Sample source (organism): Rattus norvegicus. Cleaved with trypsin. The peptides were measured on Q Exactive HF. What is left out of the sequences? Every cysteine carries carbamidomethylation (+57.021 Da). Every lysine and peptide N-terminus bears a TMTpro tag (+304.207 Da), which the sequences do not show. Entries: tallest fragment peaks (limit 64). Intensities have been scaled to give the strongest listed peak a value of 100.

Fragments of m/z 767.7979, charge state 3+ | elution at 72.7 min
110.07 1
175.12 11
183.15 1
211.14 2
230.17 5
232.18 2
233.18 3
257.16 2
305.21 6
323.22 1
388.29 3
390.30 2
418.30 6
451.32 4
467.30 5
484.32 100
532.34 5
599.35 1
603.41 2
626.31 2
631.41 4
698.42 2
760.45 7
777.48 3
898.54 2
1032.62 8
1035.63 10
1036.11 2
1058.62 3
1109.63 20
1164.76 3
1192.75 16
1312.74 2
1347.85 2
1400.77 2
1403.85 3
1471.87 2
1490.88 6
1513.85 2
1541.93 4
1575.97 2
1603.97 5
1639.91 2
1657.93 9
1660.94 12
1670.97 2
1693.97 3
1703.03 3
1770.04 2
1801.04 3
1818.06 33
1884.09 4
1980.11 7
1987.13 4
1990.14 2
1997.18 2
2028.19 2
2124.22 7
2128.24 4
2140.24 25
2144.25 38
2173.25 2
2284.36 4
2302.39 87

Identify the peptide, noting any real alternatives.
  LNVEKPNSIVDPLVR [99%]

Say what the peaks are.
175.12 [y1] | 183.15 [internal-PL-CO] | 211.14 [internal-PL] | 257.16 [y2-NH3] | 305.21 [whole tag] | 390.30 [a1] | 418.30 [b1] | 467.30 [y4-NH3] | 484.32 [y4] | 532.34 [b2] | 599.35 [y5] | 603.41 [a3] | 626.31 [internal-PNSIVD] | 631.41 [b3] | 698.42 [y6] | 760.45 [b4] | 898.54 [y8] | 1109.63 [y10] | 1164.76 [a5] | 1192.75 [b5] | 1403.85 [b7] | 1490.88 [b8] | 1541.93 [y11] | 1575.97 [a9] | 1603.97 [b9] | 1670.97 [y12] | 1703.03 [b10] | 1770.04 [y13] | 1801.04 [b11-NH3] | 1818.06 [b11] | 1884.09 [y14] | 2028.19 [b13]

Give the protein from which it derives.
Phosphoinositide phospholipase C (Plcd3, A0ABK0LMR7), residues 671 to 685.

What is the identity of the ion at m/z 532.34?
You are looking at b2 at m/z 532.34, which corresponds to the first 2 residues (LN), charge 1+.

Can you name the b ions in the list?
b1, b2, b3, b4, b5, b7, b8, b9, b10, b11 and b13.

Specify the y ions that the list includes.
y1, y4, y5, y6, y8, y10, y11, y12, y13 and y14.